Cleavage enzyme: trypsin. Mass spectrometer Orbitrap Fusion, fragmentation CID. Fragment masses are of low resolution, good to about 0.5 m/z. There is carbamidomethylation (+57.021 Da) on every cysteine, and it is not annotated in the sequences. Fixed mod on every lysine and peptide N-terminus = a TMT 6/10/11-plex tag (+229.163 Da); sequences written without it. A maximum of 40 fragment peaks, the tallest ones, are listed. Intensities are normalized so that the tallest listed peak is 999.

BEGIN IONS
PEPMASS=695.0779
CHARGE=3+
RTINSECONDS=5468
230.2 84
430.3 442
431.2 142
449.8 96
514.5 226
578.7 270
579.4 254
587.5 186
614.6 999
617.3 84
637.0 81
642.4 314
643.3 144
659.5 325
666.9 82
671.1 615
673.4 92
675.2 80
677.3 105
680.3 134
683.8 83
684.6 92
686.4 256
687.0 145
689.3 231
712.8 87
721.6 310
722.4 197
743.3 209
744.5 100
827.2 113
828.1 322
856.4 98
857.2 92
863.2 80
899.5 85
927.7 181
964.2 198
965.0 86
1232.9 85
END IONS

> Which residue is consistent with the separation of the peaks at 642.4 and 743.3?
The gap is 100.9, which matches threonine (T), residue mass 101.0.

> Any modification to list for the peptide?
The answer is no.

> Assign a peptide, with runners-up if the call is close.
KPLTEEAITPDAALR
Match probability: 0.99

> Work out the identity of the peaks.
614.6 → b7++
671.1 → b8++
430.3 → y4+
642.4 → y6+
721.6 → b9++
578.7 → b6++
689.3 → precursor-H2O+++
514.5 → b5++
743.3 → y7+
587.5 → b1+
927.7 → y9+
643.3 → y6+ isotope
431.2 → y4+ isotope
744.5 → y7+ isotope
856.4 → y8+
449.8 → b4++
684.6 → b2+
863.2 → b12++

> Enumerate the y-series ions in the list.
y4, y6, y7, y8 and y9.

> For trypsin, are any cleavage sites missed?
No site was missed.